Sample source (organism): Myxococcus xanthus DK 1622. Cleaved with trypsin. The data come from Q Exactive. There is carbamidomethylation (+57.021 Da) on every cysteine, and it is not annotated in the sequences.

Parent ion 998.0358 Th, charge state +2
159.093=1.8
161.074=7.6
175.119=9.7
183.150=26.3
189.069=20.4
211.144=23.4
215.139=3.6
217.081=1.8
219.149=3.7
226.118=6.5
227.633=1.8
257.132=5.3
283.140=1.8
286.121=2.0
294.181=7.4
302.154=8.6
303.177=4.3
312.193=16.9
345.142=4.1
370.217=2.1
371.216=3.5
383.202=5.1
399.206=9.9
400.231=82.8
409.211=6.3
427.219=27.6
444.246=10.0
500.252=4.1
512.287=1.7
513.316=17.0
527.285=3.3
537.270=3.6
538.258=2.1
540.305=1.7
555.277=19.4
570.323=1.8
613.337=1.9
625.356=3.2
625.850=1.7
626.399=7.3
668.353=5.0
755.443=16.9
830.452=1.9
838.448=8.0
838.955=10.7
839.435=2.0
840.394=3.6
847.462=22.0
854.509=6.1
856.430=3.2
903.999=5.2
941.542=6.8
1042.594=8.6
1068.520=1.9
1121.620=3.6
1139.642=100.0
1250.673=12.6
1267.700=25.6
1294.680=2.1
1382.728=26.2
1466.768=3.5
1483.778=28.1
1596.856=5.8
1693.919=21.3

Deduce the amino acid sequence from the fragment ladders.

The precursor at m/z 998.0358 with charge 2+ has a neutral mass of 1994.057 Da.

From a start of water plus a proton (19.018), the y ions read from the C-terminal end:
y1 175.119: +156.101 = R
y ion 303.177: +128.058 = tentatively Q, or A + G, order unknown
y ion 400.231: +97.054 = P
y ion 513.316: +113.085 = L/I
y ion 626.399: +113.083 = L/I
y ion 755.443: +129.044 = E
y ion 854.509: +99.066 = V
y ion 941.542: +87.033 = S
y ion 1042.594: +101.052 = T
y ion 1139.642: +97.048 = P
y ion 1267.700: +128.058 = Q
y ion 1382.728: +115.028 = D
y ion 1483.778: +101.050 = T
y ion 1596.856: +113.078 = L/I
y ion 1693.919: +97.063 = P
Subtract the last y ion from the whole peptide (MH+): 301.15 = a gap, not read here

For the b series, read from the N-terminus and start from a proton (1.007):
b2 189.069: +188.062 = tentatively G + M, or S + T, order unknown
b3 302.154: +113.085 = L/I
b4 399.206: +97.052 = P
b5 512.287: +113.081 = L/I
b6 613.337: +101.050 = T
b8 856.430: +243.093 = tentatively D + Q, or E + N, or G + W, order unknown

Putting the steps together: {188.062}LPLTDQPTSVELLP{128.058}R. This is not a full sequence. Each L may be isoleucine.

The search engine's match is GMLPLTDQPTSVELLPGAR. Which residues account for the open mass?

- GM: calculated 188.062, observed 188.062
- GA: calculated 128.059, observed 128.058
Whole peptide: calculated 1994.051 Da, measured 1994.057.

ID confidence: very high
Peak labels: y1+ 175.12, y3+ 303.18, y4+ 400.23, y5+ 513.32, y6+ 626.40, y7+ 755.44, y8+ 854.51, y9+ 941.54, y10+ 1042.59, y11+ 1139.64, y11++ 570.32, y12+ 1267.70, y13+ 1382.73, y14+ 1483.78, y15+ 1596.86, y16+ 1693.92, y16++ 847.46, y17++ 904.00, b2+ 189.07, b3+ 302.15, b4+ 399.21, b5+ 512.29, b6+ 613.34, b8+ 856.43, y4-NH3+ 383.20, y11-H2O+ 1121.62, y12-NH3+ 1250.67, y16-H2O++ 838.45, y16-NH3++ 838.96, a2+ 161.07, LP-CO internal 183.15, LP internal 211.14, LT internal 215.14, TD internal 217.08, QP internal 226.12, PLT-H2O internal 294.18, PLT internal 312.19, TDQ internal 345.14, PLTD internal 427.22, PLTDQ internal 555.28